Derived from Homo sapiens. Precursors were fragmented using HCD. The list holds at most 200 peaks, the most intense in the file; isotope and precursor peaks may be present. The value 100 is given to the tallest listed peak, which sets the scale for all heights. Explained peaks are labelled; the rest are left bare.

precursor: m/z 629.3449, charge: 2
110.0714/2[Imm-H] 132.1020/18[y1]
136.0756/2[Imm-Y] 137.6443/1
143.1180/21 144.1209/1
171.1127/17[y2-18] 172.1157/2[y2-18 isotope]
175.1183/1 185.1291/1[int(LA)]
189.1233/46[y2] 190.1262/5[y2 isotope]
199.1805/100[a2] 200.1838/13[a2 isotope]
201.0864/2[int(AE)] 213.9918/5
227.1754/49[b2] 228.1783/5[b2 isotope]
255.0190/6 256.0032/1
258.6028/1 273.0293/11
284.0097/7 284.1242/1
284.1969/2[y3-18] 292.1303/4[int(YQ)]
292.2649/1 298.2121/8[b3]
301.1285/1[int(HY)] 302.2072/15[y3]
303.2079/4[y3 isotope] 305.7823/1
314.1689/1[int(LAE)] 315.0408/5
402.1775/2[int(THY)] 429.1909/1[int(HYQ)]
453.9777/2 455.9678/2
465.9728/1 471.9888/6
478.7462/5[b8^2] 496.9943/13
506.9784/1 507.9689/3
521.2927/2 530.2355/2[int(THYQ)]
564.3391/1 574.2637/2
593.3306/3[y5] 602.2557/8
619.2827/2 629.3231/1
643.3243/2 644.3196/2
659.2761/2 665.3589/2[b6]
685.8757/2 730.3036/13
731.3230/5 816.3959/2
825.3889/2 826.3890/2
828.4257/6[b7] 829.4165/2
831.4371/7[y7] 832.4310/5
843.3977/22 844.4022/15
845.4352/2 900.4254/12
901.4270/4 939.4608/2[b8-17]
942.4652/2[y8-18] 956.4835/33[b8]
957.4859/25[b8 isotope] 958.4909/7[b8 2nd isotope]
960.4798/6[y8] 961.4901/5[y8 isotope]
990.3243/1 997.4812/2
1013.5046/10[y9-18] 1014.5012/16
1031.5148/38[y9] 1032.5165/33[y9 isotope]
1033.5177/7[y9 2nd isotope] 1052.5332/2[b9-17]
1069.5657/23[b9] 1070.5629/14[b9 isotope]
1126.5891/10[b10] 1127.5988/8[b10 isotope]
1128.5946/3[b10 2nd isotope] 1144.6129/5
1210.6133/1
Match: LLAETHYQLGL
Confidence in the match: 99%
Modifications: none
Elemental formula: C58H92N14O17
Error: -1.0 ppm
Explained intensity: 71%
Precursor neutral mass: 1256.675 Da